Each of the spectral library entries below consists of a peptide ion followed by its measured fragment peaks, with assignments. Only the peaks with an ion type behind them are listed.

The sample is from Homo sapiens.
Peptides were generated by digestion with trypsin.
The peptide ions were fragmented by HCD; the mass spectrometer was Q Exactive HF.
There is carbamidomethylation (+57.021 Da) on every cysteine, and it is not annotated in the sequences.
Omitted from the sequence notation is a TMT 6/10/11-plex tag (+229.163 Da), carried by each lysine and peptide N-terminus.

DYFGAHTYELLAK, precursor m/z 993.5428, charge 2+
<pre>
[110.072, 41%] H immonium
[230.170, 98%] cleaved tag
[237.123, 8%] internal TY-CO
[239.114, 13%] internal HT
[265.118, 11%] internal TY
[345.197, 100%] b1
[376.276, 62%] y1
[447.313, 64%] y2
[460.726, 9%] b6(2+)
[480.266, 39%] a2
[502.246, 19%] b7-H2O(2+)
[508.261, 49%] b2
[511.251, 14%] b7(2+)
[531.219, 7%] internal HTYE
[560.397, 34%] y3
[627.334, 28%] a3
[655.329, 41%] b3
[657.303, 17%] b9(2+)
[673.481, 33%] y4
[712.350, 88%] b4
[755.392, 44%] a5
[783.388, 77%] b5
[802.524, 19%] y5
[892.452, 31%] a6
[920.447, 34%] b6
[965.587, 21%] y6
[1021.493, 12%] b7
[1066.636, 21%] y7
[1184.557, 8%] b8
[1203.694, 10%] y8
[1313.600, 25%] b9
[1426.684, 11%] b10
</pre>
Confidence in the match: high